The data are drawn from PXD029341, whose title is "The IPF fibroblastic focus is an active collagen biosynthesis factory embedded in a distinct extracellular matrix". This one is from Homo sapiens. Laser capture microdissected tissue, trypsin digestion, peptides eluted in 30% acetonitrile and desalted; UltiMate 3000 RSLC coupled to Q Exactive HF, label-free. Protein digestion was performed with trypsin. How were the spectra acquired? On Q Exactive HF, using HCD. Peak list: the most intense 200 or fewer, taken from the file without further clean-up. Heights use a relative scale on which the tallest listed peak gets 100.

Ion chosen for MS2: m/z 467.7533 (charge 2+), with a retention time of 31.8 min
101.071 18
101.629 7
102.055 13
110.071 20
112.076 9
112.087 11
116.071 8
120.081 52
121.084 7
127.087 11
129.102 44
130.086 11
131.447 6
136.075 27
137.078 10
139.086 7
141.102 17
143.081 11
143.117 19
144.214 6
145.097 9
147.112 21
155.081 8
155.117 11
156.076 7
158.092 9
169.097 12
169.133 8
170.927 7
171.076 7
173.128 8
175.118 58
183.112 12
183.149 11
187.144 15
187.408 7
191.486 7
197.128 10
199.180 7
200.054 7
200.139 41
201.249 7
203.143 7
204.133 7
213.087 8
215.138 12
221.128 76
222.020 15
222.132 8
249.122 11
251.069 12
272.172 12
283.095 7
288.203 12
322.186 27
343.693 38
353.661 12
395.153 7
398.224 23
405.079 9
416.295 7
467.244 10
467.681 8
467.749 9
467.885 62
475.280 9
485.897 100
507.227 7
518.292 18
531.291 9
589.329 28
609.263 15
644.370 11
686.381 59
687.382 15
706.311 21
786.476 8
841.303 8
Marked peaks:
* 175.118 = y1
* 288.203 = y2
* 518.292 = y4
* 589.329 = y5
* 686.381 = y6
* 343.693 = y6^2
* 249.122 = b2
* 158.092 = y1-NH3
* 221.128 = a2
* 467.749 = parent^2
* 102.055 = immonium E
* 112.087 = immonium R-NH3
* 120.081 = immonium F
* 121.084 = immonium F M+1
* 222.132 = a2 M+1
* 687.382 = y6 M+1
Matches:
- TFPAETIR, 99%
Matched intensity: 32%; Bond coverage: 5 of 7; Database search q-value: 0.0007; Protein: Thyroglobulin (TG, P01266); Position in protein: 1416-1423; Species: Homo sapiens; Stretches of unproven order: T1-F2, E5-T6